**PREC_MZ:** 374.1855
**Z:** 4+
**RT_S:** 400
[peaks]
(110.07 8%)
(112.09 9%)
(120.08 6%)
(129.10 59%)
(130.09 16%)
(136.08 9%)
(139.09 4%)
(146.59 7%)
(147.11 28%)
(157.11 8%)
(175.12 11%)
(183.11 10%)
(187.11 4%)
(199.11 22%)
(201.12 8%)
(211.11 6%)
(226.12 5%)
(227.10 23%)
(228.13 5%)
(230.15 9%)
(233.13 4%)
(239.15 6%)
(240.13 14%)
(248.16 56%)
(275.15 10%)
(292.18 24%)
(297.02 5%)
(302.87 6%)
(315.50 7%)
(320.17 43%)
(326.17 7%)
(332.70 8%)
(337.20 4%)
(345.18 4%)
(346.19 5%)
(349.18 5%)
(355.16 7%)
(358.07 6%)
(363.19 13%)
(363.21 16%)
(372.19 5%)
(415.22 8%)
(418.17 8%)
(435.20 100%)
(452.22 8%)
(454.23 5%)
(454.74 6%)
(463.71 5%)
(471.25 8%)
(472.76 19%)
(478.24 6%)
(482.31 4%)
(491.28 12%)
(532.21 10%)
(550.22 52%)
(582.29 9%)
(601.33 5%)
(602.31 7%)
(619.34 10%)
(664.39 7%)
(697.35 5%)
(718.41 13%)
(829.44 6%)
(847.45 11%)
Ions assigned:
147.11 → y1 +K
248.16 → y2 +T
363.19 → y3 +D
491.28 → y4 +K
619.34 → y5 +Q
718.41 → y6 +V
847.45 → y7 +E
472.76 → y8^2 +P
315.50 → y8^3
320.17 → b2 +RY
435.20 → b3 +D
550.22 → b4 +D
129.10 → y1-H2O
130.09 → y1-NH3
230.15 → y2-H2O
345.18 → y3-H2O
601.33 → y5-H2O
602.31 → y5-NH3
829.44 → y7-H2O
415.22 → y7-H2O^2
418.17 → b3-NH3
532.21 → b4-H2O
292.18 → a2
199.11 → internal PE-CO
227.10 → internal PE
228.13 → internal VQ
326.17 → internal PEV
372.19 → internal QKD
454.23 → internal PEVQ
471.25 → internal VQKD
697.35 → internal PEVQKD
112.09 → Imm-R-NH3
136.08 → Imm-Y
Match: RYDDPEVQKDTK
ID confidence: confident
Mods: none; Elemental formula: C63H100N18O24; Calculated monoisotopic mass: 1492.7158 Da; Precursor error: -1.9 ppm; Intensity explained: 74%; Bonds covered: 10 of 11; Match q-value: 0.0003; Source protein: Stress-70 protein, mitochondrial (Hspa9, P38647); Protein positions: 127-138; Species: Mus musculus; Neutral mass: 1492.713 Da; Order not fixed by the main ion series: R1-Y2

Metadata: Taxon: Mus musculus. Recorded for this sample: genotype: wild type; treatment: anti-MCCA antibody pull-down. Protease for the digest: trypsin. Measured on Q Exactive (HCD).